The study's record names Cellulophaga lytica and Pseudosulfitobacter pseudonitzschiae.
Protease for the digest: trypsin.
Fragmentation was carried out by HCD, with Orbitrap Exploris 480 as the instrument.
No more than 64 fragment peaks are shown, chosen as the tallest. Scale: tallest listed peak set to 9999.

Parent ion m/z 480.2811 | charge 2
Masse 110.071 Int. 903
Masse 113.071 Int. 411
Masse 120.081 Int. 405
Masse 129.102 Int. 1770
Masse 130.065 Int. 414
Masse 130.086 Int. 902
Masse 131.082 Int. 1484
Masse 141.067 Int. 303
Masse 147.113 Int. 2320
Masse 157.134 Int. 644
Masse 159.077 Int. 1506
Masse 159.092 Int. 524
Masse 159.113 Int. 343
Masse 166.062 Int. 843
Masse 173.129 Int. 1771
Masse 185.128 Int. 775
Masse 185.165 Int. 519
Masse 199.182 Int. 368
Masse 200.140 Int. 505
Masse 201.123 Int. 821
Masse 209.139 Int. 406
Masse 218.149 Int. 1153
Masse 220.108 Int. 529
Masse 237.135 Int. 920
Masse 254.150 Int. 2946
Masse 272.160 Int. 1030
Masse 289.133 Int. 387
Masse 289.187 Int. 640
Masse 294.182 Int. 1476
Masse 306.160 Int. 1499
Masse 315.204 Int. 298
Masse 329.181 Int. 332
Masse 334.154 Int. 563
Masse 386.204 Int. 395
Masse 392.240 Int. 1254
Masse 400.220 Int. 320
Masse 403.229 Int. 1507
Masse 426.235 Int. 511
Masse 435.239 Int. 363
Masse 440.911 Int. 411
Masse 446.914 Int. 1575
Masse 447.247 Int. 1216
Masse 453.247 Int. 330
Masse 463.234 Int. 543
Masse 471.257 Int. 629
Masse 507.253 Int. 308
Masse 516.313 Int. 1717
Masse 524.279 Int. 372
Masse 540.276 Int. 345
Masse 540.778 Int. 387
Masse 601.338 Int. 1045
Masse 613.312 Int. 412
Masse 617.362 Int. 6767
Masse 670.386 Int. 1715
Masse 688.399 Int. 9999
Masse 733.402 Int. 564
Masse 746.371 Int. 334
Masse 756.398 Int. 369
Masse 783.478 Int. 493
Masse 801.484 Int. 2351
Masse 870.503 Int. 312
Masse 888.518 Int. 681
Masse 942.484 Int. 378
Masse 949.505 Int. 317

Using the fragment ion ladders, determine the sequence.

The precursor, m/z 480.2811 with charge state 2+, has neutral mass 958.548 Da.

Reading the y ions from the C-terminus, with water plus a proton (19.018) as the start:
y1 147.113: +128.095 = K
y2 218.149: +71.036 = A
y3 289.187: +71.038 = A
y4 403.229: +114.042 = N
y5 516.313: +113.084 = L/I
y6 617.362: +101.049 = T
y7 688.399: +71.037 = A
y8 801.484: +113.085 = L/I
y9 888.518: +87.034 = S
Intact peptide (MH+) less the final y ion: 71.04 = A

Take a proton (1.007) as the start and read the b series from the N-terminus:
b2 159.077: +158.070 = tentatively A + S, or G + T, order unknown
b3 272.160: +113.083 = L/I

The matched sequence, ASLATLNAAK, has a theoretical mass of 958.545 Da. The steps do not tell L from I, so the letters chosen there are not shown by the ladders.

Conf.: 99%
Assignments: y_1 at 147.113, y_2 at 218.149, y_3 at 289.187, y_4 at 403.229, y_5 at 516.313, y_6 at 617.362, y_7 at 688.399, y_8 at 801.484, y_9 at 888.518, b_2 at 159.077, b_3 at 272.160, y_1-H2O at 129.102, y_1-NH3 at 130.086, y_2-H2O at 200.140, y_2-NH3 at 201.123, y_4-NH3 at 386.204, y_7-H2O at 670.386, y_8-H2O at 783.478, y_8-H2O^2 at 392.240, y_9-H2O at 870.503, b_2-H2O at 141.067, b_3-H2O at 254.150, b_5-H2O at 426.235, a_2 at 131.082, int LA-CO at 157.134, int LA at 185.128, int TLN at 329.181, int ATLN at 400.220